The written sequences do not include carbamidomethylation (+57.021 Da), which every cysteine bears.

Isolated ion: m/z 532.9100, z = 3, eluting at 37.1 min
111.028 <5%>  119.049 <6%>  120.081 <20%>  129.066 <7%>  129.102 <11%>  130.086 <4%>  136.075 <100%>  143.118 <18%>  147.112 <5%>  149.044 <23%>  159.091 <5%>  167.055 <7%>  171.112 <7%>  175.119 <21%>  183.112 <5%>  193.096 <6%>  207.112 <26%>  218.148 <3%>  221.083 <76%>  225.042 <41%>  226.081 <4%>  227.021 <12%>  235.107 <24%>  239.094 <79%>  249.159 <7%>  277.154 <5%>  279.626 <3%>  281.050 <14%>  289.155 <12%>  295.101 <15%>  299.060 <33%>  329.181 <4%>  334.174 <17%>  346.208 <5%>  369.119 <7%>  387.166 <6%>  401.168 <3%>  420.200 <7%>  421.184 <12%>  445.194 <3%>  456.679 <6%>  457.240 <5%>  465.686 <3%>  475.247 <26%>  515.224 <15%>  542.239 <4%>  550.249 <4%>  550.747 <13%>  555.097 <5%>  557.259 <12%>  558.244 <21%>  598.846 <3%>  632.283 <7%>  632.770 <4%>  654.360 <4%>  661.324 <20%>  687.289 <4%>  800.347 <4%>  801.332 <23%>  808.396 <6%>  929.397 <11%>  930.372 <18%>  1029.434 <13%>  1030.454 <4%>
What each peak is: y1 (175.119); y3 (421.184); y4 (558.244); y4^2 (279.626); y5 (687.289); y6 (801.332); y6^2 (401.168); y7 (930.372); y7^2 (465.686); y8 (1029.434); y8^2 (515.224); y9^2 (550.747); y10^2 (632.283); b3 (334.174); y7-18^2 (456.679); y9-17^2 (542.239); a2 (193.096); immonium Y (136.075)
Rank 1: YGIYAVENEHMN[+0.9840]R
Conf.: 0.90
Precursor mass error: +2.7 ppm
Bonds covered: 9 of 12

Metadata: Species of origin: Homo sapiens. Digestion protease: trypsin. Fragmented using HCD.